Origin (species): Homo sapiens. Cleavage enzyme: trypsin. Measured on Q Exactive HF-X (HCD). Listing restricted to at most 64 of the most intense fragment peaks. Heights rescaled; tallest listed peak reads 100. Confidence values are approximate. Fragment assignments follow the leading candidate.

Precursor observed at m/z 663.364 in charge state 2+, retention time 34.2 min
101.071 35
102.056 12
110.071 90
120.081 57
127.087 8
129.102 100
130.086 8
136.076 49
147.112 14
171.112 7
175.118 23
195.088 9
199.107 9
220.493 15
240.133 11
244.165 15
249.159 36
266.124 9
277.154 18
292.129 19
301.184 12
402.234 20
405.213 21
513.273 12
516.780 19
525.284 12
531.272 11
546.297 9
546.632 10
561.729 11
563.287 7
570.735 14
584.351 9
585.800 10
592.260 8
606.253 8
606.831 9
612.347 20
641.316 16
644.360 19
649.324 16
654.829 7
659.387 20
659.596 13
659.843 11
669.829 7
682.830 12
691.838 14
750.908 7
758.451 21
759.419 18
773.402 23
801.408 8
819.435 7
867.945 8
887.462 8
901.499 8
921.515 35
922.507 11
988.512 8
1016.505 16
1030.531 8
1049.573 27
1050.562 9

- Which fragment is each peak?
  175.12 y1
546.30 y4
659.39 y5
758.45 y6
921.52 y7
1049.57 y8
277.15 b2
405.21 b3
516.78 y8-NH3^2
249.16 a2
101.07 imm. Q
102.06 imm. E
136.08 imm. Y

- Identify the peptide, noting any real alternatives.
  {"IYQYVINKER": "99%"}

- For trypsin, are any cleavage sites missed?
  The enzyme failed to cut after K8, giving a count of 1.

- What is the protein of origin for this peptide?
  CTP synthase 1 (CTPS1, P17812), residues 93 to 102.

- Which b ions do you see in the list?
  b2 and b3.